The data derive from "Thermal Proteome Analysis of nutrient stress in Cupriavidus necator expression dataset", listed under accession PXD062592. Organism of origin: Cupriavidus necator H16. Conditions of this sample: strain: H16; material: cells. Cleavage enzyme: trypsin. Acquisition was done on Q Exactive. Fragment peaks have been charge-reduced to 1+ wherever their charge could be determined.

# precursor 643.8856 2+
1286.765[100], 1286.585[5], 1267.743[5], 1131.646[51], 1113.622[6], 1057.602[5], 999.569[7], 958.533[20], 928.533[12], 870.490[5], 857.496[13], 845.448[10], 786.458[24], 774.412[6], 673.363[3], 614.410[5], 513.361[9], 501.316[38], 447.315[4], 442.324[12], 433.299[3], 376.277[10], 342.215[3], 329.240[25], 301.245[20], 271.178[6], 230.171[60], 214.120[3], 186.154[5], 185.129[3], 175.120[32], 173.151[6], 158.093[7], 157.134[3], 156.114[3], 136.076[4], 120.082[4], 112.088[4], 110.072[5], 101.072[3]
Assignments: 175.12 y1+, 501.32 y5+, 673.36 y7+, 774.41 y8+, 845.45 y9+, 958.53 y10+, 329.24 b1+, 442.32 b2+, 513.36 b3+, 614.41 b4+, 786.46 b6+, 857.50 b7+, 928.53 b8+, 999.57 b9+, 158.09 y1-NH3+, 271.18 y2-NH3+, 342.22 y3-NH3+, 301.25 a1+, 1286.77 prec+, 157.13 int. LA-CO, 185.13 int. LA, 214.12 int. AAA, 112.09 immonium R-NH3, 230.17 whole tag
Peptide call: (tmt)-VLATGDAAALR
Match probability: 99%
Modifications: a TMT 6/10/11-plex tag on the N-terminus; Precursor error: +0.7 ppm; Backbone bonds with an ion: 9 of 10; Order not shown by the fragments: G5-D6